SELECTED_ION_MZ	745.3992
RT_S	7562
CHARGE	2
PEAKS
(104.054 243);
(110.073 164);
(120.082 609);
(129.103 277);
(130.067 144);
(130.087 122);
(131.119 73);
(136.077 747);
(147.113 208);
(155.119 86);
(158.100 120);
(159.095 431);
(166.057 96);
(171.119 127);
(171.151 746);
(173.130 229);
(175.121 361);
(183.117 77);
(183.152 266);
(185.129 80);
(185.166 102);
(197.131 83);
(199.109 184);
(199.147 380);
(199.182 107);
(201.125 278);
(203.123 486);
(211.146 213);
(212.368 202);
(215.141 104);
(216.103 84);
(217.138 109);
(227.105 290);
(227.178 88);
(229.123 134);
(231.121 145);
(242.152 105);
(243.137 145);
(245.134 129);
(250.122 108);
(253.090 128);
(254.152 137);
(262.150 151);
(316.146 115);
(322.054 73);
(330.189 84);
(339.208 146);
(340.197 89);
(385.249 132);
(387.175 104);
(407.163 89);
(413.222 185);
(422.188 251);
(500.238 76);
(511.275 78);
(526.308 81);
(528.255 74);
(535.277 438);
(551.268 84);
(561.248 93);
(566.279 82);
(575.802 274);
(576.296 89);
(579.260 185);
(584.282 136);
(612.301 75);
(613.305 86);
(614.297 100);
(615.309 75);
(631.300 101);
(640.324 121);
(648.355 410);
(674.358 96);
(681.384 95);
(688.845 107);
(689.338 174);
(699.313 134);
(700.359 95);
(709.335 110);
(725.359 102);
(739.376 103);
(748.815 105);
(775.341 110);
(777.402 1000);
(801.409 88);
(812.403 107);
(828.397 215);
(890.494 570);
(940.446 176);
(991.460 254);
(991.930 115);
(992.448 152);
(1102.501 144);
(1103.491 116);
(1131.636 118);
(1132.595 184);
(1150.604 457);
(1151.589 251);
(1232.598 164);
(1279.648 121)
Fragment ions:
175.121: y1 +R
584.282: y4 +FFD
699.313: y5 +D
812.403: y6 +L
940.446: y7 +Q
1150.604: y9 +PL
575.802: y9^2
1279.648: y10 +E
640.324: y10^2
688.845: y11^2 +P
211.146: b2 +IP
566.279: y4-18
1132.595: y9-18
183.152: a2
120.082: imm(F)
Candidate sequences: {"IPEPLQLDFFDR": 0.99}
Formula: C70H104N16O20; Error: +15.1 ppm; Backbone bonds with an ion: 8 of 11; Protein match: Nuclear pore complex protein Nup205 (NUP205, Q92621); Neutral mass: 1488.784 Da

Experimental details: Organism of origin: Homo sapiens. Urea lysis, FASP trypsin digestion; nanoLC (EASY nLC 1200, 30 cm C18, 150 min gradient) on Q Exactive HF-X, data-dependent acquisition, HCD top 60. Conditions of this sample: strain: HK-2; material: cells; treatment: sodium oxalate. The sample was digested using trypsin. The technique used to fragment the peptides was HCD.